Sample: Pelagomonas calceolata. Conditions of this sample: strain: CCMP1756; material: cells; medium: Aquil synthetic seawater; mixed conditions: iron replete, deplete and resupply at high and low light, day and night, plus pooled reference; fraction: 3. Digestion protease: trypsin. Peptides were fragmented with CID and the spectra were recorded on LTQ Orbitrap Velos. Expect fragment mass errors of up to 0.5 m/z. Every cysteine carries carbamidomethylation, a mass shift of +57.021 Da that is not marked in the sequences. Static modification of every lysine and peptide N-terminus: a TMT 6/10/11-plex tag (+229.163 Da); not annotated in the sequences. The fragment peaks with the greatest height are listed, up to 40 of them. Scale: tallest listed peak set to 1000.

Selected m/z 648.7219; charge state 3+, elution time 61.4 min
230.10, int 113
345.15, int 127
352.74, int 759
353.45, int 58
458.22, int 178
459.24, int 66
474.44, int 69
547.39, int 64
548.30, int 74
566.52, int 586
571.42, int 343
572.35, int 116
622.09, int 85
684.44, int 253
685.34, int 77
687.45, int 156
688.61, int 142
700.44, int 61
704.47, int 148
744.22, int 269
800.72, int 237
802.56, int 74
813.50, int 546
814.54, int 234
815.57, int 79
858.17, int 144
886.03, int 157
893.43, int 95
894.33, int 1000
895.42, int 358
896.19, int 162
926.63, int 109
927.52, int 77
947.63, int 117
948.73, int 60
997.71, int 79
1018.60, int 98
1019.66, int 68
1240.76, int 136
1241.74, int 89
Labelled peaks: 704.47 y4 | 352.74 y4^2 | 947.63 y7 +GAD | 474.44 y7^2 | 1018.60 y8 +A | 566.52 y9^2 +I | 744.22 y12^2 +LIE | 800.72 y13^2 +L | 345.15 b1 +D | 458.22 b2 +L | 571.42 b3 +L | 684.44 b4 +I | 813.50 b5 +E | 926.63 b6 +I | 997.71 b7 +A | 1240.76 b10 +GAD | 802.56 y5-17 | 622.09 y10-18^2 | 687.45 y11^2 or y4-17 | 459.24 b2 13C | 572.35 b3 13C | 685.34 b4 13C | 814.54 b5 13C | 927.52 b6 13C | 948.73 y7 13C | 1019.66 y8 13C | 1241.74 b10 13C
Best candidate: DLLIEIAGADATKR (confidence 99%)
Mods: only the fixed ones
Chemical formula: C80[13C]8H152N20[15N]2O26
Explained intensity: 67%
Bond coverage: 8 of 13
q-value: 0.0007
Protein match: GUN4-like domain-containing protein (PECAL_2P19340, A0A8J2WUJ4)
Position in protein: 87-100
Order taken from the database: G8-D10, A11-R14